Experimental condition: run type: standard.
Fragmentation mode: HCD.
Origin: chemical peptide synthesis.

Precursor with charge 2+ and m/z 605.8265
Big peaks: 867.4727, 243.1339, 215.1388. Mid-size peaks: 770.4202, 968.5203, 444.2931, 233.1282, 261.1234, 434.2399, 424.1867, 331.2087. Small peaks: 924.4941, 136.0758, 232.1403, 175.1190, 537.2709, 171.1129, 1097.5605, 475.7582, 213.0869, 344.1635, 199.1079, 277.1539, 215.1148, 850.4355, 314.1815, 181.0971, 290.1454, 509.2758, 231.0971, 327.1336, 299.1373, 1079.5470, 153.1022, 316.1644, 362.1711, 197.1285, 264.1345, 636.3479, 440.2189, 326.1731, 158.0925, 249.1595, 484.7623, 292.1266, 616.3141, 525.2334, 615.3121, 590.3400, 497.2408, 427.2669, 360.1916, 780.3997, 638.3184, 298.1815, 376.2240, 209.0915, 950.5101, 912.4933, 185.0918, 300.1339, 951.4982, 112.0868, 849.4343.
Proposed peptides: {"LETPYYLVGR": "99%"}
Modified residues: none | Error: -0.8 ppm | Matched intensity: 90% | Backbone bonds with an ion: 8 of 9 | Observed mass: 1209.638 Da
Peaks accounted for: y7 at 867.4727, b2 at 243.1339, a2 at 215.1388, y6 at 770.4202, y8 at 968.5203, y4 at 444.2931, internal PY-CO at 233.1282, internal PY at 261.1234, y7^2+ at 434.2399, internal PYY at 424.1867, y3 at 331.2087, imm(Y) at 136.0758, y2 at 232.1403, y1 at 175.1190, internal PYYL at 537.2709, internal TP-CO at 171.1129, y9 at 1097.5605, y8-H2O^2+ at 475.7582, internal ET-H2O at 213.0869, internal TPY-H2O at 344.1635, internal TP at 199.1079, internal YL at 277.1539, y2-NH3 at 215.1148, y3-NH3 at 314.1815, internal TP-H2O at 181.0971, internal ET at 231.0971, internal YY at 327.1336, internal YY-CO at 299.1373, y9-H2O at 1079.5470, internal TPY at 362.1711, internal YYL at 440.2189, b3-H2O at 326.1731, y1-NH3 at 158.0925, internal YL-CO at 249.1595, y8^2+ at 484.7623, internal TPYY at 525.2334, y4-NH3 at 427.2669, internal YLV at 376.2240, y8-H2O at 950.5101, y8-NH3 at 951.4982, imm(R-NH3) at 112.0868